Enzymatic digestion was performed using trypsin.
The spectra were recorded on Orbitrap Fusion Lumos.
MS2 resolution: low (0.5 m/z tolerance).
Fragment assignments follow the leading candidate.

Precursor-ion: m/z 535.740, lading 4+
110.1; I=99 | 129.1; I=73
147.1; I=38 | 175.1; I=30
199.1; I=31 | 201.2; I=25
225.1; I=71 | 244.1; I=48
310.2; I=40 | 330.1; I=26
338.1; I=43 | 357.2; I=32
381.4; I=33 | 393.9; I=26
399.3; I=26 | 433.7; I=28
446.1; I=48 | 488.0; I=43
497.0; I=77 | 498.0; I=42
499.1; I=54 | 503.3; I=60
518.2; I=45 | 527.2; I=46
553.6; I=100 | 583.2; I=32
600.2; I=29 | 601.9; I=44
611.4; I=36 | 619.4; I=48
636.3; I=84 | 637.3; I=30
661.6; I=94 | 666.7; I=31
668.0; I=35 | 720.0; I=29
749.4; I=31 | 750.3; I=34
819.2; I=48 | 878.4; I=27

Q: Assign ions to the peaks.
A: y1 147.1; y4 499.1; y5 636.3; y6 749.4; y7 878.4; y9++ 553.6; y11++ 661.6; b8 819.2; b10++ 518.2; y1-H2O 129.1; b2-H2O 201.2; b6-NH3 600.2; immonium H 110.1; y5 isotope 637.3

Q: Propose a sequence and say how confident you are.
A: {"MSHSSSSDTDINEIHTNHK": "firm, 99%"}

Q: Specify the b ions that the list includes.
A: b8 and b10.

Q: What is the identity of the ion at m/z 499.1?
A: mz=499.1; ion=y4; description=the last 4 residues (TNHK), charge 1+

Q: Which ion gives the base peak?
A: m/z 553.6, ion y9++, the last 9 residues (INEIHTNHK), charge 2+.

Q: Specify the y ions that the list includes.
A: y1, y4, y5, y6, y7, y9 and y11.